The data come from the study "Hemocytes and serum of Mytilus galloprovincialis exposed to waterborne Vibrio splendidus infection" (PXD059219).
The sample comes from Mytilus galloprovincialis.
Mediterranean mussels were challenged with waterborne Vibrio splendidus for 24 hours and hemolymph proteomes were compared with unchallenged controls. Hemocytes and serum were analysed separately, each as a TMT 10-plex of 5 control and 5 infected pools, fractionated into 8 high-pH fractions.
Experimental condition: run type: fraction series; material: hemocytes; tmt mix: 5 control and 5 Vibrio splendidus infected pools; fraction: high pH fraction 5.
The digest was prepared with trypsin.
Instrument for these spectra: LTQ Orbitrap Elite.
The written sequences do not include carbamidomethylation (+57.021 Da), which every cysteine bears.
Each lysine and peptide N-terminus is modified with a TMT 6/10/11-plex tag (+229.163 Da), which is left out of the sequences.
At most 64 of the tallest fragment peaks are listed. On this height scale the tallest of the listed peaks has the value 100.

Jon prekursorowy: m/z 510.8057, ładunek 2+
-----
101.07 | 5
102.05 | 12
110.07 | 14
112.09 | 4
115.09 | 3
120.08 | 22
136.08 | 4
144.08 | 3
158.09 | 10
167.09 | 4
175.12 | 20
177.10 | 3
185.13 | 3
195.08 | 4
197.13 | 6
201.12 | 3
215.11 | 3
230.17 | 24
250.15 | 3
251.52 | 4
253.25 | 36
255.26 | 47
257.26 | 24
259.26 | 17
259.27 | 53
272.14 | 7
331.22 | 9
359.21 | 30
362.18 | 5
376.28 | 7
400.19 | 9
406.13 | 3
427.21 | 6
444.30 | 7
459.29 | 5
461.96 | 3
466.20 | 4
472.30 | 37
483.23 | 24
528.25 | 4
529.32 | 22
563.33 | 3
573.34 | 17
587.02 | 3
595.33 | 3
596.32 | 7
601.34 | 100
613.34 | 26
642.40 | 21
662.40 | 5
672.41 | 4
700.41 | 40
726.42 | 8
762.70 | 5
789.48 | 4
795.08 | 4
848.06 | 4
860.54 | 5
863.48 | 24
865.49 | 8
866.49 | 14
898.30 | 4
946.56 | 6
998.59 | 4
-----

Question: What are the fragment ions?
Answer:
mz,ion
102.05,immonium E
112.09,immonium R-NH3
120.08,immonium F
158.09,y1-NH3
175.12,y1
215.11,y2-NH3
230.17,whole tag
331.22,a1
359.21,b1
362.18,y3-NH3
529.32,b3
563.33,y5
642.40,b4
662.40,y6
789.48,b5

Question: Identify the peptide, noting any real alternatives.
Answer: EVALFGR (confident)

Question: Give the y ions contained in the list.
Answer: y1, y5 and y6.